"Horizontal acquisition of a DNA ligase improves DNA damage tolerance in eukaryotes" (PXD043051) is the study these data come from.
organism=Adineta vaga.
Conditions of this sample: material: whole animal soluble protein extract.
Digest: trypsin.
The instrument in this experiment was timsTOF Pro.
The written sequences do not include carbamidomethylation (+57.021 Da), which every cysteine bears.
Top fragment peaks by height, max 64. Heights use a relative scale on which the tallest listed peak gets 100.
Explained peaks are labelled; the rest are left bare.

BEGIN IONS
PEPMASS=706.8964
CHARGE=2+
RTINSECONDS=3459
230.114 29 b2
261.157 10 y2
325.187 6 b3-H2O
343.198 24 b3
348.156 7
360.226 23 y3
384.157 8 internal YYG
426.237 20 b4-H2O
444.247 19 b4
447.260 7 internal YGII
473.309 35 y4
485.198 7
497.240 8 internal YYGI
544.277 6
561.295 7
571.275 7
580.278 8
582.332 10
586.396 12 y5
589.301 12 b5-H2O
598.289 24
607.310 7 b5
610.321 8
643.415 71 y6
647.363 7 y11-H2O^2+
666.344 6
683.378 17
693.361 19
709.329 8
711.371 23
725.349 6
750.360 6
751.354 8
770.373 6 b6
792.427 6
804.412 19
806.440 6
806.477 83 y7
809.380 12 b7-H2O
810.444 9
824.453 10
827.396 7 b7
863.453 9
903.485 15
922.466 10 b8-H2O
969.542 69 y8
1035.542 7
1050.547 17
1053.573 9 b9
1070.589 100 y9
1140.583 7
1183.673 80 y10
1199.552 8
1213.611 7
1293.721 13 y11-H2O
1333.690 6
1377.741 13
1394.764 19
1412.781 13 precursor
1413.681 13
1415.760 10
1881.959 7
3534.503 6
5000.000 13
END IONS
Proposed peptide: TQLTYYGIIVNK, 99%
Mods: none
Calculated monoisotopic mass: 1411.7711 Da
Intensity explained: 65%
Bond coverage: 9 of 11